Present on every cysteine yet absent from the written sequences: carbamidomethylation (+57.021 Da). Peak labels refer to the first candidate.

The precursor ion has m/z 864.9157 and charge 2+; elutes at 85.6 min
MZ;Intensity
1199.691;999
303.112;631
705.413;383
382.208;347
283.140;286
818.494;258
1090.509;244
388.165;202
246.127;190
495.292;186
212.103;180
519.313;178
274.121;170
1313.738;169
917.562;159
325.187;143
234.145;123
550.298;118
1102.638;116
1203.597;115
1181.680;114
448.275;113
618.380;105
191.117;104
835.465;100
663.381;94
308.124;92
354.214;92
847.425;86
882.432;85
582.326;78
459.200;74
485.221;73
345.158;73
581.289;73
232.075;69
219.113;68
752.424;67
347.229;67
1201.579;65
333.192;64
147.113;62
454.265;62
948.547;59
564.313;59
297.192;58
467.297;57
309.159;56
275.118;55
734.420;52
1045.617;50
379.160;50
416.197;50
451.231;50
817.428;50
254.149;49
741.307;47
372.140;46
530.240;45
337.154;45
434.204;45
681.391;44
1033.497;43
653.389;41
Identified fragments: 147.113 y1, 333.192 y2, 817.428 y6, 1033.497 y8, 1090.509 y9, 1203.597 y10, 219.113 b2, 345.158 b4-H2O, 191.117 a2
Match: AFSGYLGTDNQELWK (90%)
Modified residues: none
Theoretical neutral mass: 1727.8155 Da
Error: +0.8 ppm
Matched intensity: 10%

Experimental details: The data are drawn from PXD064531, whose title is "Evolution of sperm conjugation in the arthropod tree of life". Experimental condition: organism: Cuerna striata; material: spermatostyles (pooled from several males); extract: SDS-PAGE gel slice, in-gel tryptic digest; fraction: gel slice 4. Proteins were digested with trypsin. Instrument = Orbitrap Fusion Lumos.